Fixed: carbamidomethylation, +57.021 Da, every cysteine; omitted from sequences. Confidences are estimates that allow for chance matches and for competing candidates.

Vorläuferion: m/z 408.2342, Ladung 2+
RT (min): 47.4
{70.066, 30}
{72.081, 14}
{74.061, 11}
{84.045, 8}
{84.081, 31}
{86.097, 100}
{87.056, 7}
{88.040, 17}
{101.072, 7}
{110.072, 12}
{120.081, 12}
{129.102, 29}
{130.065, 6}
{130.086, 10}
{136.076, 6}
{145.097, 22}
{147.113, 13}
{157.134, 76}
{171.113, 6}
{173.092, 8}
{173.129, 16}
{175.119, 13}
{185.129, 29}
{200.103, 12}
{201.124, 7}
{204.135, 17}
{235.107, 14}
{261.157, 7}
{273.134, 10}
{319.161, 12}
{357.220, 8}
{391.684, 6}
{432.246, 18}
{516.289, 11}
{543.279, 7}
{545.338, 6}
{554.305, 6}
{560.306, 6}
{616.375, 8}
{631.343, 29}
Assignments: 147.113 = y1, 204.135 = y2, 319.161 = y3, 432.246 = y4, 560.306 = y5, 631.343 = y6, 185.129 = b2, 129.102 = y1-H2O, 130.086 = y1-NH3, 543.279 = y5-NH3, 157.134 = a2, 200.103 = internal AQ, 84.045 = imm. Q-NH3, 84.081 = imm. K-NH3, 86.097 = imm. L/I, 88.040 = imm. D, 101.072 = imm. Q
Best hit: ALAQLDGK
Estimated confidence: 0.99
Chemical formula: C35H62N10O12
Calculated monoisotopic mass: 814.4549 Da
Share of listed intensity explained: 63%
Bonds covered: 6 of 7
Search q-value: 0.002
Protein match: DNA-binding protein modulo (mod, P13469)
Residues: 394-401
Neutral mass: 814.454 Da

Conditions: The sample analysed here came from Drosophila melanogaster. Anti-Myc µMACS immunoprecipitation from whole larval lysate, SDS elution, trypsin digestion, nanoLC-MS/MS on EASY-nLC 1000 with Q Exactive Plus; Mascot/Proline identification, spectral-count quantification with an edgeR negative-binomial test. Conditions of this sample: material: whole larvae lysate; extract: anti-Myc immunoprecipitation. Protease used: trypsin.